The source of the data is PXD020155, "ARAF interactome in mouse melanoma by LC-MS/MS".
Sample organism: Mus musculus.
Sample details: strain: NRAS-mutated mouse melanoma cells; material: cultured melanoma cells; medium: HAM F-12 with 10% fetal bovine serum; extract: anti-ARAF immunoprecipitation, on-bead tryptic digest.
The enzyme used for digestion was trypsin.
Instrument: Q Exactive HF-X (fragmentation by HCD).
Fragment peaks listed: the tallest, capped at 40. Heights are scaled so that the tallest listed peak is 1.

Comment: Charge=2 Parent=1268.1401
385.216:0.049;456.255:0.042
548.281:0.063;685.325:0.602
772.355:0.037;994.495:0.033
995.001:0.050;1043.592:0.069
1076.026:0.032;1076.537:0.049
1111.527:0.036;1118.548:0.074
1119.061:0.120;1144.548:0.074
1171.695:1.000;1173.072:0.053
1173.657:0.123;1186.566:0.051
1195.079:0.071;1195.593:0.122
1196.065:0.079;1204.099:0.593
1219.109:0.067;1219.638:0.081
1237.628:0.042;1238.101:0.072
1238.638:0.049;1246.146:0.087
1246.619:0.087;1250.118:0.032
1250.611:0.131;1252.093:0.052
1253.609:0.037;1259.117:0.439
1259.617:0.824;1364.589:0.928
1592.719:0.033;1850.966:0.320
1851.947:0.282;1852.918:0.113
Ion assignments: 385.22 is y3 +HTK; 548.28 is y4 +Y; 1171.70 is y10; 1850.97 is y16; 1118.55 is y19 2+ +RND; 456.26 is b4; 685.33 is b6 +ND; 772.36 is b7 +S; 1364.59 is b12; 994.50 is b18 2+; 1076.03 is b19 2+ +Y; 1144.55 is b20 2+ +H; 1195.08 is b21 2+ +T; 1186.57 is b21-NH3 2+; 1259.12 is p-H2O 2+; 1259.62 is p-NH3 2+; 995.00 is b18 2+ isotope; 1076.54 is b19 2+ isotope
Suggested sequence: GLERNDSWGSFDLRAAIVYHTK
Confidence in the match: fairly confident
Next best: none
Elemental formula: C113H171N33O34; Calculated mass: 2534.2666 Da; Precursor mass error: -0.4 ppm; Share of listed intensity explained: 67%; Bonds covered: 9 of 21; Protein match: FMR1-interacting protein NUFIP2 (Nufip2, Q5F2E7); Location: 643-664; Taxon: Mus musculus; Order not shown by the fragments: G1-E3, N5-D6, W8-D12, L13-V18